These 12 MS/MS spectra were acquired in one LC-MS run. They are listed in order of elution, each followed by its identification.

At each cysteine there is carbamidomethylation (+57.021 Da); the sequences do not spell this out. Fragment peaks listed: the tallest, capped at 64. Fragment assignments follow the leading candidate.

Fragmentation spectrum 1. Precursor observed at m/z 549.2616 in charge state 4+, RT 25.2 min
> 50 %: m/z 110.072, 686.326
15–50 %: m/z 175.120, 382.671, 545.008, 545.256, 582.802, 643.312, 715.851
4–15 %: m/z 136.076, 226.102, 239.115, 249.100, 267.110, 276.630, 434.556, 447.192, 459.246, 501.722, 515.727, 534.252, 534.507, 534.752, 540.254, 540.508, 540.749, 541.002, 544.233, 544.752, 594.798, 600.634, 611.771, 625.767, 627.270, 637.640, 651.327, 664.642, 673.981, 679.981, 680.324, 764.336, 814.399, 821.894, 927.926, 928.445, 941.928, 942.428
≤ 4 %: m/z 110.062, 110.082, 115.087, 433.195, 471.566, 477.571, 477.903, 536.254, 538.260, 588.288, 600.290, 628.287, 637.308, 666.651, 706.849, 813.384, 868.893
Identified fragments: 175.120 -> y1 | 459.246 -> y3 | 588.288 -> y4 | 582.802 -> y9^2 | 651.327 -> y10^2 | 434.556 -> y10^3 | 715.851 -> y11^2 | 477.571 -> y11^3 | 821.894 -> y13^2 | 600.290 -> y14^3 | 643.312 -> y15^3 | 686.326 -> y16^3 | 267.110 -> b2 | 276.630 -> b4^2 | 764.336 -> b6 | 382.671 -> b6^2 | 447.192 -> b7^2 | 515.727 -> b8^2 | 544.233 -> b9^2 | 625.767 -> b10^2 | 536.254 -> b13^3 | 941.928 -> b15^2 | 628.287 -> b15^3 | 673.981 -> b16^3 | 814.399 -> y6-NH3 | 706.849 -> y11-H2O^2 | 813.384 -> y13-NH3^2 | 249.100 -> b2-H2O | 239.115 -> a2 | 544.752 -> p-H2O^4 | 545.008 -> p-NH3^4 | 110.072 -> Imm-H | 136.076 -> Imm-Y | 477.903 -> y11^3 13C | 545.256 -> p-NH3^4 13C | 942.428 -> b15^2 13C
Call: HEERPDEHGYISREFHR
Certainty: 99%
Backbone bonds with an ion: 13 of 16
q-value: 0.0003
Stretches of unproven order: P5-D6, I11-R13

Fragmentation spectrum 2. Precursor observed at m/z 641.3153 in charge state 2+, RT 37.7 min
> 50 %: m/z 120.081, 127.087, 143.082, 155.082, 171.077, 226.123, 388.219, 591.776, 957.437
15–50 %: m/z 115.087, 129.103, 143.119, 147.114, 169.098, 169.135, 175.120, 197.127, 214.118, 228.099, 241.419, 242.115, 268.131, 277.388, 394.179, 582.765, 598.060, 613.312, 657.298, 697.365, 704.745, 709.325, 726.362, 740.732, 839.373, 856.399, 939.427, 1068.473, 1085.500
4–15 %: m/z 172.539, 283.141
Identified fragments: 147.114 -> y1 | 394.179 -> y3 | 709.325 -> y6 | 856.399 -> y7 | 957.437 -> y8 | 1085.500 -> y9 | 591.776 -> y10^2 | 197.127 -> b2 | 129.103 -> y1-H2O | 839.373 -> y7-NH3 | 939.427 -> y8-H2O | 1068.473 -> y9-NH3 | 582.765 -> y10-H2O^2 | 169.135 -> a2 | 120.081 -> Imm-F
Call: VPQTFTVDCSK
Certainty: 99%
Backbone bonds with an ion: 7 of 10
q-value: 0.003
Source protein: Filamin-C isoform X1 (FLNC, A0ABM5GLI9)
Stretches of unproven order: T6-D8, C9-S10

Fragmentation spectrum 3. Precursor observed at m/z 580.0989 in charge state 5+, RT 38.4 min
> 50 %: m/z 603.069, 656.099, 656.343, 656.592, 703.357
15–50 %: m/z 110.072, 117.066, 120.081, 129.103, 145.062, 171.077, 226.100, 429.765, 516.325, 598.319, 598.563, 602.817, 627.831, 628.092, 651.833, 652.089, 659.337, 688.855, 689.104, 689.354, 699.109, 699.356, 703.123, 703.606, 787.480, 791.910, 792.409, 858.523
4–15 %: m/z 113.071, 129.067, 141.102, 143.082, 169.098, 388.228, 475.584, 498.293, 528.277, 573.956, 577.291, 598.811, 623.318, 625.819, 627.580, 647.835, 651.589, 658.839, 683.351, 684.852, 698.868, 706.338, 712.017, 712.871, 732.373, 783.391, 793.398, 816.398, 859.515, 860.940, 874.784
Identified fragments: 388.228 -> y3 | 516.325 -> y4 | 787.480 -> y7 | 858.523 -> y8 | 429.765 -> y8^2 | 498.293 -> y9^2 | 712.871 -> y12^2 | 475.584 -> y12^3 | 791.910 -> y14^2 | 528.277 -> y14^3 | 573.956 -> y15^3 | 145.062 -> b2 | 783.391 -> y14-NH3^2 | 117.066 -> a2 | 110.072 -> Imm-H | 120.081 -> Imm-F | 792.409 -> y14^2 13C
Call: SGMNVARLNFSHGTHEYHAGTIKNVR
Certainty: 90%
Backbone bonds with an ion: 9 of 25
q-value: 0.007
Stretches of unproven order: S1-G2, M3-S11, G13-T14, H15-Y17, G20-I22, N24-R26

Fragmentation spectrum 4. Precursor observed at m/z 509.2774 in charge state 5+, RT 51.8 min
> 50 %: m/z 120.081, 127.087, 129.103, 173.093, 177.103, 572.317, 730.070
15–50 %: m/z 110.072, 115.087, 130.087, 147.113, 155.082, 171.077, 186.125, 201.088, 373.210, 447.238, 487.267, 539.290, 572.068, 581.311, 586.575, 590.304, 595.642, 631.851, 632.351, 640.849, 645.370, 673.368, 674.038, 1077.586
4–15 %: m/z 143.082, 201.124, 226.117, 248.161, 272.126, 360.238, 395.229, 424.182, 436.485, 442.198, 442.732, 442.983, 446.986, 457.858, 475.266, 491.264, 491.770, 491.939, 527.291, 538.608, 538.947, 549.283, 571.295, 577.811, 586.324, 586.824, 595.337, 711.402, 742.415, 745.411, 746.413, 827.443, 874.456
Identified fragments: 147.113 -> y1 | 248.161 -> y2 | 395.229 -> y3 | 742.415 -> y6 | 1077.586 -> y9 | 539.290 -> y9^2 | 631.851 -> y11^2 | 673.368 -> y18^3 | 730.070 -> y20^3 | 457.858 -> y21^5 | 201.088 -> b2 | 129.103 -> y1-H2O | 130.087 -> y1-NH3 | 173.093 -> a2 | 110.072 -> Imm-H | 120.081 -> Imm-F | 632.351 -> y11^2 13C
Call: AEGPGLNRTGVEVGKPTHFTVFTK
Certainty: 90%
Backbone bonds with an ion: 10 of 23
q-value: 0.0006
Source protein: Filamin-C isoform X1 (FLNC, A0ABM5GLI9)
Stretches of unproven order: A1-E2, G5-L6, N7-V13, G14-K15, P16-H18, F19-V21

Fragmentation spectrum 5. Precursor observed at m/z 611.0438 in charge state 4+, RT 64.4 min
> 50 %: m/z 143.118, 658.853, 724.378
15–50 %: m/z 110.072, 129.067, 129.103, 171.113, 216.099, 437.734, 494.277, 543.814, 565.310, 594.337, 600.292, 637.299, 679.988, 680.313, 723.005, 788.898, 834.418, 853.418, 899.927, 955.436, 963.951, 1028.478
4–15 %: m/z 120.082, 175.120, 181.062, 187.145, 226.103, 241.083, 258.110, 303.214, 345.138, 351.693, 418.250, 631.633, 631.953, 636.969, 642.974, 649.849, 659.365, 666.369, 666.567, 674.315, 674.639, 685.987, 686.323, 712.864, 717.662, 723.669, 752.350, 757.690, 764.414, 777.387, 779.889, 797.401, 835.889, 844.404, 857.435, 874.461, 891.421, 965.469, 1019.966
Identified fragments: 303.214 -> y2 | 565.310 -> y4 | 351.693 -> y5^2 | 712.864 -> y11^2 | 777.387 -> y12^2 | 834.418 -> y13^2 | 899.927 -> y14^2 | 600.292 -> y14^3 | 963.951 -> y15^2 | 642.974 -> y15^3 | 1028.478 -> y16^2 | 685.987 -> y16^3 | 757.690 -> y18^3 | 171.113 -> b2 | 129.103 -> y1-H2O | 891.421 -> y14-NH3^2 | 955.436 -> y15-NH3^2 | 1019.966 -> y16-NH3^2 | 143.118 -> a2 | 110.072 -> Imm-H | 120.082 -> Imm-F | 686.323 -> y16^3 13C
Call: GISQEQMNEFRASFNHFDRK
Certainty: 99%
Backbone bonds with an ion: 10 of 19
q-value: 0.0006
Stretches of unproven order: G1-I2, S3-Q4, F10-N15, F17-D18, R19-K20

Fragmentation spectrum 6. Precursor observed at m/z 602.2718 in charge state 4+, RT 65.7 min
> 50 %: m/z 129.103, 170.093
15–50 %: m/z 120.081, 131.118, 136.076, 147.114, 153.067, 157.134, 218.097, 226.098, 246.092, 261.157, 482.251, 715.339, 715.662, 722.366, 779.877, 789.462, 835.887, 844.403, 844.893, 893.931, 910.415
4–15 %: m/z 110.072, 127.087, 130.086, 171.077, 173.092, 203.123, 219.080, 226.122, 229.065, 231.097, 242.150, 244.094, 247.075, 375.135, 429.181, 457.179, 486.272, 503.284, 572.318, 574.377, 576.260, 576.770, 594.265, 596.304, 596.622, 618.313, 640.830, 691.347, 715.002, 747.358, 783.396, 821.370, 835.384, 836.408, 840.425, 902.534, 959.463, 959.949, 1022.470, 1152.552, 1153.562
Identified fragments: 147.114 -> y1 | 261.157 -> y2 | 503.284 -> y4 | 618.313 -> y5 | 747.358 -> y6 | 910.415 -> y7 | 1152.552 -> y9 | 640.830 -> y10^2 | 722.366 -> y11^2 | 779.877 -> y12^2 | 844.403 -> y13^2 | 893.931 -> y14^2 | 959.463 -> y15^2 | 246.092 -> b2 | 129.103 -> y1-H2O | 130.086 -> y1-NH3 | 835.384 -> y13-H2O^2 | 835.887 -> y13-NH3^2 | 229.065 -> b2-NH3 | 821.370 -> b13-H2O^2 | 218.097 -> a2 | 375.135 -> int. MQD | 136.076 -> Imm-Y | 1153.562 -> y9 13C
Call: NMQDMVEDYKNKYEDEINK
Certainty: 99%
Backbone bonds with an ion: 14 of 18
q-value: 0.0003
Stretches of unproven order: N1-M2, Q3-D4, N11-K12, E16-I17

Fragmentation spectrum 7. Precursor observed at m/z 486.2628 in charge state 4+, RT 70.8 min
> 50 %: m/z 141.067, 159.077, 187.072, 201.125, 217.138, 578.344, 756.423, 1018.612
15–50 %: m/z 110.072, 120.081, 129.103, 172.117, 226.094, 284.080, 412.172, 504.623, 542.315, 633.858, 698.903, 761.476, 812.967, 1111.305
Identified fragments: 761.476 -> y6 | 1018.612 -> y9 | 578.344 -> y10^2 | 698.903 -> y12^2 | 756.423 -> y13^2 | 504.623 -> y13^3 | 812.967 -> y14^2 | 542.315 -> y14^3 | 187.072 -> b2 | 129.103 -> y1-H2O | 633.858 -> y11-NH3^2 | 159.077 -> a2 | 201.125 -> int. SL | 110.072 -> Imm-H | 120.081 -> Imm-F
Call: GEMLDLQHGSLFLRTPK
Certainty: 90%
Backbone bonds with an ion: 7 of 16
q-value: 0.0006
Source protein: L-lactate dehydrogenase (LOC110088549, A0A6J0V0Z8)
Stretches of unproven order: G1-E2, L6-Q7, G9-L11, F12-K17

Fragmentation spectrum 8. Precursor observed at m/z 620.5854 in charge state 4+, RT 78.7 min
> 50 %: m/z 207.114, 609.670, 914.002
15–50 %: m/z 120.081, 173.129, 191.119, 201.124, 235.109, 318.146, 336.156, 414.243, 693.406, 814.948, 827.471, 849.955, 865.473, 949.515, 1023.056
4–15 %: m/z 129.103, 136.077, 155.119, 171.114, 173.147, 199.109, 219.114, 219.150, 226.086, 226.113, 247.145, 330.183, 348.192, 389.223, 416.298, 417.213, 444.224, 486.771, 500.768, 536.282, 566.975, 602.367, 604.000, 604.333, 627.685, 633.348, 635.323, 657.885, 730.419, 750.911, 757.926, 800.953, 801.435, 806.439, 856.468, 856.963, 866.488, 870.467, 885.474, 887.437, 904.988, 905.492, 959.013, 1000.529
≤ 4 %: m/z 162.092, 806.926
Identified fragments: 416.298 -> y3 | 602.367 -> y5 | 730.419 -> y6 | 827.471 -> y7 | 414.243 -> y7^2 | 657.885 -> y11^2 | 693.406 -> y12^2 | 757.926 -> y13^2 | 814.948 -> y14^2 | 865.473 -> y15^2 | 914.002 -> y16^2 | 609.670 -> y16^3 | 949.515 -> y17^2 | 633.348 -> y17^3 | 1023.056 -> y18^2 | 235.109 -> b2 | 336.156 -> b3 | 129.103 -> y1-H2O | 806.439 -> y14-NH3^2 | 856.468 -> y15-H2O^2 | 856.963 -> y15-NH3^2 | 904.988 -> y16-H2O^2 | 905.492 -> y16-NH3^2 | 318.146 -> b3-H2O | 417.213 -> b4-H2O | 635.323 -> b6-H2O | 207.114 -> a2 | 171.114 -> int. PT-CO | 173.129 -> int. TV-CO | 191.119 -> int. FA-CO | 199.109 -> int. PT | 201.124 -> int. TV | 219.114 -> int. FA | 219.150 -> int. VF-CO | 247.145 -> int. VF | 330.183 -> int. FTV-H2O | 348.192 -> int. FTV | 120.081 -> Imm-F
Call: SFTVFAPTNEAFRAIPQGELRK
Certainty: 99%
Backbone bonds with an ion: 14 of 21
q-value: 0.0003
Source protein: Transforming growth factor-beta-induced protein ig-h3 (TGFBI, A0A6J0STJ4)
Stretches of unproven order: S1-F2, F12-I15, G18-E19, L20-K22

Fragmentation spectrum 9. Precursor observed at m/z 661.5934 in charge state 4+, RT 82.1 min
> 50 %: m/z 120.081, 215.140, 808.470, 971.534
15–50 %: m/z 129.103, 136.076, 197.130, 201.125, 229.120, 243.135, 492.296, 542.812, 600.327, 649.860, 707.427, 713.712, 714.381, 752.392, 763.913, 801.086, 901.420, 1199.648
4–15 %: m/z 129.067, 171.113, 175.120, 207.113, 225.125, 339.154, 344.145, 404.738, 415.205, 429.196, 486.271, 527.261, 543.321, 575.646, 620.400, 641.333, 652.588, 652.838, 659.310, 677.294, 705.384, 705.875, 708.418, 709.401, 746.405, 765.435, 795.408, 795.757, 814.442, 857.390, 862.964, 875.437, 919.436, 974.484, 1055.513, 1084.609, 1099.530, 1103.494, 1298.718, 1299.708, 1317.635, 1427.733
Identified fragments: 175.120 -> y1 | 492.296 -> y4 | 707.427 -> y6 | 808.470 -> y7 | 404.738 -> y7^2 | 971.534 -> y8 | 486.271 -> y8^2 | 1084.609 -> y9 | 542.812 -> y9^2 | 1199.648 -> y10 | 600.327 -> y10^2 | 1298.718 -> y11 | 649.860 -> y11^2 | 714.381 -> y12^2 | 763.913 -> y13^2 | 814.442 -> y14^2 | 862.964 -> y15^2 | 575.646 -> y15^3 | 713.712 -> y19^3 | 801.086 -> y21^3 | 243.135 -> b2 | 919.436 -> b8 | 705.384 -> y12-H2O^2 | 705.875 -> y12-NH3^2 | 225.125 -> b2-H2O | 901.420 -> b8-H2O | 1099.530 -> b10-H2O | 215.140 -> a2 | 171.113 -> int. GL | 201.125 -> int. TV | 229.120 -> int. VE | 344.145 -> int. EVD | 415.205 -> int. SRGN | 120.081 -> Imm-F | 136.076 -> Imm-Y
Call: EIFDSRGNPTVEVDLYTSKGLFR
Certainty: 99%
Backbone bonds with an ion: 14 of 22
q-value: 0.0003
Source protein: phosphopyruvate hydratase (LOC110073260, A0A6J0SSP7)
Stretches of unproven order: E1-I2, F3-D4, S5-N8, S18-K19, G20-F22

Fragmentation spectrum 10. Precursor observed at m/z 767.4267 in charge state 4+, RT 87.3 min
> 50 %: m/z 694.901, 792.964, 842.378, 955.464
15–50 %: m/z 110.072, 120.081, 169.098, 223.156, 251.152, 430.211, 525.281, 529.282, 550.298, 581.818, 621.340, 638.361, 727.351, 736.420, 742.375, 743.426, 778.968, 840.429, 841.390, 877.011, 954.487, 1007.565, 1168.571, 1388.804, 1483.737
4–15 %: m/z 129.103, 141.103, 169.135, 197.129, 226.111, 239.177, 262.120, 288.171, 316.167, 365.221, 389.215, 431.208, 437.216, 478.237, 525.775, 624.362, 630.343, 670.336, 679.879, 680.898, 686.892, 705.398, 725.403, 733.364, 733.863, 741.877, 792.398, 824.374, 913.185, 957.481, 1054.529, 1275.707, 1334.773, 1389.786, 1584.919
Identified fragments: 389.215 -> y4 | 670.336 -> y7 | 727.351 -> y8 | 841.390 -> y9 | 954.487 -> y10 | 741.877 -> y15^2 | 251.152 -> b2 | 437.216 -> b4 | 550.298 -> b5 | 621.340 -> b6 | 792.398 -> b8 | 525.281 -> b10^2 | 581.818 -> b11^2 | 1275.707 -> b12 | 638.361 -> b12^2 | 1388.804 -> b13 | 694.901 -> b13^2 | 743.426 -> b14^2 | 1584.919 -> b15 | 792.964 -> b15^2 | 877.011 -> b17^2 | 1007.565 -> b19^2 | 129.103 -> y1-H2O | 824.374 -> y9-NH3 | 733.364 -> y15-NH3^2 | 223.156 -> a2 | 141.103 -> int. PA-CO | 169.098 -> int. PA | 169.135 -> int. PV-CO | 197.129 -> int. PV | 262.120 -> int. FN | 316.167 -> int. PAF | 365.221 -> int. PVPA | 430.211 -> int. PAFN | 529.282 -> int. PAFNV | 110.072 -> Imm-H | 120.081 -> Imm-F | 733.863 -> y15-NH3^2 13C
Call: HIADLAGNKELILPVPAFNVINGGSHAGNK
Certainty: 90%
Backbone bonds with an ion: 18 of 29
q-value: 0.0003
Stretches of unproven order: H1-I2, A3-D4, G7-N8, K9-E10, P16-A17, F18-N19, G24-H26, A27-K30

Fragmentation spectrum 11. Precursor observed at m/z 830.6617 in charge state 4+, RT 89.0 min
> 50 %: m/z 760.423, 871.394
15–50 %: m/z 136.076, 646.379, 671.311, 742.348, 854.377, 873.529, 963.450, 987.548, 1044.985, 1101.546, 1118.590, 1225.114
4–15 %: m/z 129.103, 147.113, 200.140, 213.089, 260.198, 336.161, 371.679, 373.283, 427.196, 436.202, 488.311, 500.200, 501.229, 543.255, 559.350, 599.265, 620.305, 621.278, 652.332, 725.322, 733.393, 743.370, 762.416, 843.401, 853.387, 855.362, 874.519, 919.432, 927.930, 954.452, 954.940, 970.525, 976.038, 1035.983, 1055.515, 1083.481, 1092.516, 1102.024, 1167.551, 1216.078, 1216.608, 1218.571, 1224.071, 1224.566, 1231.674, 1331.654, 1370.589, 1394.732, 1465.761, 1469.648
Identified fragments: 147.113 -> y1 | 260.198 -> y2 | 373.283 -> y3 | 488.311 -> y4 | 559.350 -> y5 | 646.379 -> y6 | 760.423 -> y7 | 987.548 -> y9 | 1118.590 -> y10 | 1231.674 -> y11 | 1394.732 -> y12 | 1465.761 -> y13 | 733.393 -> y13^2 | 1225.114 -> y23^2 | 543.255 -> b4 | 671.311 -> b5 | 336.161 -> b5^2 | 742.348 -> b6 | 371.679 -> b6^2 | 871.394 -> b7 | 436.202 -> b7^2 | 1083.481 -> b9 | 621.278 -> b11^2 | 1370.589 -> b12 | 1469.648 -> b13 | 927.930 -> b17^2 | 963.450 -> b18^2 | 1044.985 -> b19^2 | 1224.071 -> b22^2 | 129.103 -> y1-H2O | 970.525 -> y9-NH3 | 1216.608 -> y23-NH3^2 | 725.322 -> b6-NH3 | 853.387 -> b7-H2O | 854.377 -> b7-NH3 | 427.196 -> b7-H2O^2 | 954.452 -> b18-H2O^2 | 954.940 -> b18-NH3^2 | 1035.983 -> b19-H2O^2 | 1092.516 -> b20-H2O^2 | 843.401 -> a7 | 200.140 -> int. KA | 213.089 -> int. PD | 500.200 -> int. PDGTE | 599.265 -> int. PDGTEV | 136.076 -> Imm-Y | 1224.566 -> b22^2 13C
Call: QREEQAEPDGTEVADKAAYLMNLNSADLLK
Certainty: 99%
Backbone bonds with an ion: 21 of 29
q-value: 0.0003
Stretches of unproven order: Q1-E4, P8-D9, G10-T11, A14-A17

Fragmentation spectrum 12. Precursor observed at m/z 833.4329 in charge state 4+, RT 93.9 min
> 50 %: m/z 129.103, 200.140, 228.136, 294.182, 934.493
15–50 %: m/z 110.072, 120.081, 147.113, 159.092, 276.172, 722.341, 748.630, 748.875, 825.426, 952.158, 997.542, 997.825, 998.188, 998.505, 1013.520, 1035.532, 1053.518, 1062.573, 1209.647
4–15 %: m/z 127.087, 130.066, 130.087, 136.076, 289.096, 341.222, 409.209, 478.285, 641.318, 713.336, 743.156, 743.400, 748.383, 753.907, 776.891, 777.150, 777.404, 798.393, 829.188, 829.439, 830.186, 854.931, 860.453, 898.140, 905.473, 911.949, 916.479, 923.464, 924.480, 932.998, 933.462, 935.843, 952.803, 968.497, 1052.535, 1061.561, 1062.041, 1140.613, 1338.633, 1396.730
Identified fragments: 147.113 -> y1 | 294.182 -> y2 | 409.209 -> y3 | 934.493 -> y8 | 1209.647 -> y10 | 932.998 -> y15^2 | 748.383 -> y26^4 | 228.136 -> b2 | 341.222 -> b3 | 478.285 -> b4 | 923.464 -> b9 | 1338.633 -> b13 | 798.393 -> b15^2 | 854.931 -> b16^2 | 911.949 -> b17^2 | 968.497 -> b18^2 | 129.103 -> y1-H2O | 130.087 -> y1-NH3 | 276.172 -> y2-H2O | 916.479 -> y8-H2O | 924.480 -> y15-NH3^2 | 1052.535 -> b19-H2O^2 | 200.140 -> a2 | 829.188 -> p-NH3^4 | 641.318 -> int. PSELVD | 110.072 -> Imm-H | 120.081 -> Imm-F | 159.092 -> Imm-W | 748.630 -> y26^4 13C | 748.875 -> y26^4 13C2 | 829.439 -> p-NH3^4 13C
Call: NIIHGSDSVESAQKEINLWFKPSELVDFK
Certainty: 99%
Backbone bonds with an ion: 15 of 28
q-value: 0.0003
Source protein: Nucleoside diphosphate kinase (LOC110090964, A0A6J0VCH7)
Stretches of unproven order: N1-I2, G5-V9, E10-Q13, F20-K21, P22-V26

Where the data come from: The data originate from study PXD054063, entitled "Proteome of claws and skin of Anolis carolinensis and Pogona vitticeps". The study's record names Anolis carolinensis and Pogona vitticeps. The study tests whether genes linked to claws (hair keratin homologs and epidermal differentiation complex genes EDYM1 and EDCCs) are expressed as proteins in lizard claws. Claws or claw-bearing toes and skin of the green anole and bearded dragon were compared by shotgun proteomics. Tissue lysed in urea/thiourea/CHAPSO/DTT at 70 °C, homogenized, reduced, alkylated, SP3 bead cleanup, trypsin/LysC digestion, SPE; nano-LC Ultimate 3000 with Orbitrap Exploris 480 and FAIMS. Conditions of this sample: material: back skin. The protease used was trypsin. Acquired on Orbitrap Exploris 480 with HCD.